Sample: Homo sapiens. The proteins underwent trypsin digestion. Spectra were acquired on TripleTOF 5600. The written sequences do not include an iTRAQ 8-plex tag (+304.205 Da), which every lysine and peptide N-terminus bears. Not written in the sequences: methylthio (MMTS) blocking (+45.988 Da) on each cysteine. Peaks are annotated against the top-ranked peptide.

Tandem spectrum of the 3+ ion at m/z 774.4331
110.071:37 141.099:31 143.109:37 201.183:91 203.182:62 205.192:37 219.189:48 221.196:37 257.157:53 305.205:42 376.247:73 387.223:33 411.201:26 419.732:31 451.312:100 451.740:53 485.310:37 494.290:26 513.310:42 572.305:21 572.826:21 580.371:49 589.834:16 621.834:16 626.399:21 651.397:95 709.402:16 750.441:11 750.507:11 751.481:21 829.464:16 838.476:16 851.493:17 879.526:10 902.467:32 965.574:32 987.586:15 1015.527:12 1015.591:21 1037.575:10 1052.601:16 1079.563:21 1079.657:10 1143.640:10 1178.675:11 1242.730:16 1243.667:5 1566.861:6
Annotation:
110.071 → Imm-H
257.157 → b2²⁺
376.247 → b1
387.223 → b4²⁺
451.312 → y1
451.740 → b5²⁺
485.310 → a2
513.310 → b2
572.305 → b7²⁺
580.371 → y2
589.834 → y9²⁺
621.834 → b8²⁺
626.399 → b3
651.397 → y3
838.476 → b5-CH4SO
902.467 → b5
965.574 → y7
1178.675 → y9
Likeliest peptide: AHLM[Oxidation]EIQVNGGTVAEK
Estimated confidence: very high, 99%
Other possibilities: none
Modified residues: oxidation on M4; Calculated monoisotopic mass: 2320.2670 Da; Precursor mass error: +4.5 ppm; Explained intensity: 50%; Backbone bonds with an ion: 11 of 15; Protein: Large ribosomal subunit protein uL3 (RPL3, P39023); Position in protein: 178-193; Taxon: Homo sapiens; Order not shown by the fragments: I6-Q7, G10-V13